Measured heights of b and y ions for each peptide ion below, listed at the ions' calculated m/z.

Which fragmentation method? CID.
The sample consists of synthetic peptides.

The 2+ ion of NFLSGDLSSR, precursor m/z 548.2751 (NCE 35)
m=175.119 i=20 = y1
m=262.151 i=380 = y2
m=349.183 i=100 = y3
m=375.203 i=549 = b3
m=417.719 i=40 = y8++
m=462.267 i=240 = y4
m=491.254 i=70 = y9++
m=577.294 i=50 = y5
m=634.315 i=450 = y6
m=721.348 i=999 = y7
m=747.367 i=40 = b7
m=834.432 i=929 = y8

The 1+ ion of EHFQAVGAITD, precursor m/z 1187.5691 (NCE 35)
m=414.177 i=10 = b3
m=542.236 i=40 = b4
m=575.304 i=10 = y6
m=613.273 i=90 = b5
m=646.341 i=20 = y7
m=712.341 i=320 = b6
m=769.363 i=50 = b7
m=774.399 i=40 = y8
m=840.400 i=490 = b8
m=921.468 i=60 = y9
m=953.484 i=999 = b9
m=1054.532 i=290 = b10

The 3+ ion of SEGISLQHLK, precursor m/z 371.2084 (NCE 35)
m=199.132 i=10 = y3++
m=217.082 i=160 = b2
m=260.197 i=10 = y2
m=363.219 i=40 = y6++
m=397.256 i=20 = y3
m=419.761 i=40 = y7++
m=448.272 i=999 = y8++
m=512.793 i=40 = y9++
m=525.314 i=30 = y4
m=725.430 i=40 = y6

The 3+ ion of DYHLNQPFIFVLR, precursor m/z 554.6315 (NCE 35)
m=175.119 i=30 = y1
m=267.674 i=60 = y4++
m=288.203 i=60 = y2
m=322.145 i=10 = b5++
m=324.216 i=100 = y5++
m=386.175 i=90 = b6++
m=387.271 i=150 = y3
m=397.750 i=10 = y6++
m=416.156 i=10 = b3
m=434.701 i=340 = b7++
m=446.276 i=320 = y7++
m=508.235 i=739 = b8++
m=510.305 i=100 = y8++
m=529.241 i=50 = b4
m=534.340 i=999 = y4
m=564.777 i=809 = b9++
m=567.327 i=40 = y9++
m=623.869 i=40 = y10++
m=638.311 i=120 = b10++
m=643.283 i=50 = b5
m=647.424 i=579 = y5
m=687.846 i=70 = b11++
m=692.398 i=20 = y11++
m=744.388 i=80 = b12++
m=771.342 i=270 = b6
m=794.492 i=80 = y6
m=891.545 i=110 = y7
m=1015.463 i=90 = b8
m=1128.547 i=20 = b9

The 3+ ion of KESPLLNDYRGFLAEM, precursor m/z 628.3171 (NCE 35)
m=279.101 i=30 = y2
m=350.138 i=20 = y3
m=463.222 i=20 = y4
m=608.820 i=50 = b10++
m=610.291 i=20 = y5
m=667.312 i=10 = y6
m=668.398 i=10 = b6
m=710.865 i=110 = b12++
m=767.407 i=300 = b13++
m=802.925 i=500 = b14++
m=867.446 i=999 = b15++

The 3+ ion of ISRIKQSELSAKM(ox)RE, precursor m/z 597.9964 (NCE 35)
m=357.224 i=166 = b3
m=369.184 i=333 = y6++
m=425.726 i=666 = y7++
m=451.197 i=333 = y3
m=470.309 i=166 = b4
m=471.772 i=333 = b8++
m=528.314 i=666 = b9++
m=533.763 i=999 = y9++
m=571.830 i=333 = b10++
m=579.292 i=500 = y4
m=607.349 i=166 = b11++
m=650.329 i=500 = y5
m=671.396 i=500 = b12++
m=718.382 i=166 = y12++
m=726.462 i=166 = b6
m=737.361 i=999 = y6
m=850.445 i=333 = y7
m=942.537 i=666 = b8

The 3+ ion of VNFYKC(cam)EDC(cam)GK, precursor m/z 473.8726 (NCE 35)
m=147.113 i=10 = y1
m=204.134 i=10 = y2
m=214.119 i=130 = b2
m=361.187 i=40 = b3
m=364.165 i=50 = y3
m=384.636 i=40 = y6++
m=448.684 i=130 = y7++
m=479.192 i=50 = y4
m=530.215 i=120 = y8++
m=603.750 i=999 = y9++
m=608.234 i=40 = y5
m=652.345 i=140 = b5
m=660.771 i=310 = y10++
m=768.265 i=10 = y6

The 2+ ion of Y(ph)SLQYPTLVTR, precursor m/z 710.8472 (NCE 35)
m=276.167 i=90 = y2
m=331.069 i=30 = b2
m=375.235 i=90 = y3
m=444.153 i=50 = b3
m=488.319 i=30 = y4
m=545.816 i=60 = y9++
m=572.212 i=230 = b4
m=589.367 i=30 = y5
m=686.420 i=999 = y6
m=735.275 i=410 = b5
m=832.328 i=20 = b6
m=849.483 i=619 = y7
m=933.375 i=10 = b7
m=977.541 i=150 = y8
m=1046.459 i=70 = b8
m=1090.625 i=20 = y9
m=1145.528 i=130 = b9
m=1246.576 i=20 = b10

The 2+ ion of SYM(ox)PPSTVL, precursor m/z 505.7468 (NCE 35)
m=231.170 i=115 = y2
m=251.103 i=115 = b2
m=332.218 i=77 = y3
m=398.138 i=346 = b3
m=419.250 i=77 = y4
m=495.191 i=77 = b4
m=516.303 i=77 = y5
m=592.244 i=77 = b5
m=613.356 i=922 = y6
m=679.276 i=154 = b6
m=760.391 i=192 = y7
m=780.323 i=384 = b7
m=879.392 i=999 = b8

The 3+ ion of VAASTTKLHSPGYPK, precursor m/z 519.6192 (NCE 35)
m=171.113 i=70 = b2
m=242.150 i=30 = b3
m=244.166 i=20 = y2
m=324.671 i=10 = y6++
m=393.201 i=20 = y7++
m=449.743 i=10 = y8++
m=455.261 i=50 = b9++
m=464.250 i=10 = y4
m=498.777 i=80 = b10++
m=513.790 i=330 = y9++
m=561.303 i=80 = y5
m=564.314 i=50 = y10++
m=614.838 i=110 = y11++
m=648.335 i=60 = y6
m=657.346 i=30 = b13++
m=658.354 i=250 = y12++
m=659.372 i=50 = b7
m=693.872 i=999 = y13++
m=705.872 i=20 = b14++
m=729.391 i=290 = y14++
m=772.456 i=10 = b8
m=785.394 i=10 = y7
m=898.478 i=10 = y8

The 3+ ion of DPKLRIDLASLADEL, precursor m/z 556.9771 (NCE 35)
m=261.145 i=20 = y2
m=376.171 i=30 = y3
m=447.209 i=10 = y4
m=511.803 i=50 = b9++
m=611.861 i=100 = b11++
m=647.325 i=240 = y6
m=704.893 i=210 = b13++
m=769.415 i=999 = b14++

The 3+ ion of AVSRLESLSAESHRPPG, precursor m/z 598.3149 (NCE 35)
m=173.092 i=40 = y2
m=270.145 i=240 = y3
m=282.156 i=70 = y5++
m=325.672 i=110 = y6++
m=328.690 i=20 = b6++
m=372.206 i=30 = b7++
m=390.193 i=30 = y7++
m=414.246 i=60 = b4
m=425.712 i=80 = y8++
m=426.246 i=260 = y4
m=428.748 i=30 = b8++
m=469.228 i=190 = y9++
m=472.264 i=100 = b9++
m=507.783 i=30 = b10++
m=525.770 i=90 = y10++
m=527.330 i=140 = b5
m=563.305 i=350 = y5
m=569.286 i=140 = y11++
m=572.304 i=90 = b11++
m=615.820 i=20 = b12++
m=633.807 i=30 = y12++
m=650.337 i=320 = y6
m=656.373 i=210 = b6
m=684.349 i=70 = b13++
m=690.349 i=30 = y13++
m=743.405 i=210 = b7
m=762.400 i=999 = b14++
m=768.400 i=30 = y14++
m=779.379 i=300 = y7
m=810.926 i=100 = b15++
m=811.916 i=90 = y15++
m=850.417 i=170 = y8
m=856.489 i=170 = b8
m=859.453 i=20 = b16++
m=937.449 i=210 = y9
m=943.521 i=80 = b9
m=1014.558 i=70 = b10
m=1050.533 i=20 = y10
m=1143.600 i=60 = b11
m=1230.632 i=40 = b12

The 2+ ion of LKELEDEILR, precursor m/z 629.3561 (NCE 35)
m=242.186 i=80 = b2
m=288.203 i=50 = y2
m=307.181 i=60 = b5++
m=364.695 i=10 = b6++
m=371.229 i=100 = b3
m=401.287 i=140 = y3
m=429.216 i=20 = b7++
m=484.313 i=110 = b4
m=485.758 i=20 = b8++
m=508.767 i=30 = y8++
m=530.330 i=470 = y4
m=542.300 i=30 = b9++
m=572.814 i=50 = y9++
m=613.356 i=150 = b5
m=645.357 i=310 = y5
m=728.383 i=290 = b6
m=774.399 i=400 = y6
m=857.425 i=90 = b7
m=887.483 i=629 = y7
m=970.509 i=80 = b8
m=1016.526 i=999 = y8
m=1083.593 i=120 = b9

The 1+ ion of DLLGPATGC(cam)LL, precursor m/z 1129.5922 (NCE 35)
m=563.286 i=110 = y5
m=567.314 i=30 = b6
m=634.323 i=10 = y6
m=668.361 i=120 = b7
m=725.383 i=60 = b8
m=731.376 i=420 = y7
m=788.397 i=999 = y8
m=885.413 i=230 = b9
m=901.481 i=370 = y9
m=998.498 i=639 = b10
m=1014.565 i=30 = y10